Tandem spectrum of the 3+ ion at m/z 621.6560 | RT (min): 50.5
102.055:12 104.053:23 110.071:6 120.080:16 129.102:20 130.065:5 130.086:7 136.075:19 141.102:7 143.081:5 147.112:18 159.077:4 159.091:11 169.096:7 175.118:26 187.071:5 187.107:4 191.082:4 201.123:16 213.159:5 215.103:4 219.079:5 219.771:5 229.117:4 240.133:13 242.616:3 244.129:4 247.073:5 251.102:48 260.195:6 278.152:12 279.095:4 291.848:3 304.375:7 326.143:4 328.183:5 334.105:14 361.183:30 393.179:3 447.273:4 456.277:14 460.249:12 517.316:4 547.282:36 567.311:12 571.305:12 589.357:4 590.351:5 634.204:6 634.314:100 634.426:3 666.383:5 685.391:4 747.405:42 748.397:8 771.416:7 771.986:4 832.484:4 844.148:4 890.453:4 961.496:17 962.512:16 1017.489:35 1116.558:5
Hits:
#1 DKIVDLSMDVLSSVGER [99%]
Precursor error: +0.3 ppm | Explained intensity: 60% | Measured neutral mass: 1861.946 Da | Order not fixed by the main ion series: D1-K2, I3-V4, L6-S7, G15-E16
What each peak is:
E immonium	102.055
M immonium	104.053
internal GE-CO	159.077
internal SV-H2O	169.096
y(1)	175.118
internal GE	187.071
internal SV	187.107
internal LS	201.123
internal IV	213.159
internal VD	215.103
internal SM	219.079
internal DL	229.117
b(2)	244.129
internal MD	247.073
internal IVD	328.183
internal SMD	334.105
y(3)	361.183
b(4)	456.277
y(4)	460.249
y(5)	547.282
b(5)	571.305
y(6)	634.314
b(6)-H2O	666.383
y(7)	747.405
b(7)	771.416
y(9)	961.496
b(9)	1017.489
b(10)	1116.558

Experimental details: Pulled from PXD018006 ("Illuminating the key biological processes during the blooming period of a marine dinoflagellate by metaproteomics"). The sample was obtained from Prorocentrum donghaiense. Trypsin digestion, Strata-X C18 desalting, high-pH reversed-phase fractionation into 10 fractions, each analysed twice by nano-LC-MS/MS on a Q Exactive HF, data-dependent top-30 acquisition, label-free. The sample: material: cells (field phytoplankton); setting: coastal sea, dinoflagellate bloom area; extract: tryptic peptides, high-pH reversed-phase fraction. Proteolysis: trypsin. Peptides were fragmented with HCD and the spectra were recorded on Q Exactive HF.